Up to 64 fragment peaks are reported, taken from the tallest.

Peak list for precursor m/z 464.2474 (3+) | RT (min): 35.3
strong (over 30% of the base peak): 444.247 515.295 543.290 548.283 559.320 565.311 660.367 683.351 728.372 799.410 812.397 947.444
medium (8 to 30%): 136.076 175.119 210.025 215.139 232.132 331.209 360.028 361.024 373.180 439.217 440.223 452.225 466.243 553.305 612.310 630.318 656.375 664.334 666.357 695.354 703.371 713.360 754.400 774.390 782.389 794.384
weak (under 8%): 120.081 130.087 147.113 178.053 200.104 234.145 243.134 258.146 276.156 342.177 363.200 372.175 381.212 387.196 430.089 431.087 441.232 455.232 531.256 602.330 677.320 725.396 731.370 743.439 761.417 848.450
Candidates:
* RTEGVSTTDIVGR (0.99)
Precursor mass error: -0.6 ppm
Share of listed intensity explained: 28%
Precursor neutral mass: 1389.720 Da
Order not shown by the fragments: R1-E3, G4-V5, V11-G12
Annotated peaks: 175.119 y1; 331.209 y3; 381.212 y7^2; 387.196 b3; 515.295 a5; 543.290 b5; 559.320 y5; 602.330 a6; 612.310 b6-18; 630.318 b6; 660.367 y6; 703.371 a7; 713.360 b7-18; 731.370 b7; 761.417 y7; 848.450 y8; 947.444 b9

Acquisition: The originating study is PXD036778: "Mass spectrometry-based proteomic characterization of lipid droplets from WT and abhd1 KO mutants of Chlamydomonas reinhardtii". Species of origin: Chlamydomonas reinhardtii. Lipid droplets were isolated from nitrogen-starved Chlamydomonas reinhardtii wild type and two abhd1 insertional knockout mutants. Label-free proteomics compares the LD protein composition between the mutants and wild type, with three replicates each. Experimental condition: material: isolated lipid droplets; treatment: nitrogen starvation; genotype: abhd1-2 knockout. Digestion protease: trypsin. Run on Q Exactive HF.